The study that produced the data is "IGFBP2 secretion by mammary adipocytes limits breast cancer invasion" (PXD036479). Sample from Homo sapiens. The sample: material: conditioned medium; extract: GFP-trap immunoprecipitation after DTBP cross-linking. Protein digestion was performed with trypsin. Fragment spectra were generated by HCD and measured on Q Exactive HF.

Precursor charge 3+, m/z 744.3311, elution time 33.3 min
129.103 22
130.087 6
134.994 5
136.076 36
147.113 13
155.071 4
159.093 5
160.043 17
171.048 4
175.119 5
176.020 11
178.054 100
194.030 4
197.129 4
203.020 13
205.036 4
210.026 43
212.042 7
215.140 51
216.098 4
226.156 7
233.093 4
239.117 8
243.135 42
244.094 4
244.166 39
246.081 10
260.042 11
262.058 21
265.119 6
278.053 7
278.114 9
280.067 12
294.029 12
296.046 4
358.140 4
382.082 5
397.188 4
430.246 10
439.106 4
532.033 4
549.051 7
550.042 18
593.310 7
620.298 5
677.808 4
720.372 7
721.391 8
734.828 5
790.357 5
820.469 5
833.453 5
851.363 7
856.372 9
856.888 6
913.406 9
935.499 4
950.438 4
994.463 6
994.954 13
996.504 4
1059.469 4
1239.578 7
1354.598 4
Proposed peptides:
1) IEYNDQNDGSC[+57.0215]DVKYWPK (confident)
Molecular formula: C97H139N25O34S
Precursor error: +3.5 ppm
Explained intensity: 41%
Bond coverage: 13 of 17
From protein: Filamin-B (FLNB, O75369)
Protein positions: 594-611
Protein's organism: Homo sapiens
Fragment assignments: 215.140 a2, 243.135 b2, 244.166 y2, 136.076 immonium Y, 129.103 y1-H2O, 147.113 y1, 430.246 y3, 856.372 y14^2, 913.406 y15^2, 721.391 y5, 1239.578 y10, 593.310 y4, 226.156 y2-H2O, 130.087 y1-NH3, 790.357 y13-NH3^2, 159.093 immonium W, 620.298 y10^2, 734.828 y12^2, 820.469 y6, 1354.598 y11, 935.499 y7, 677.808 y11^2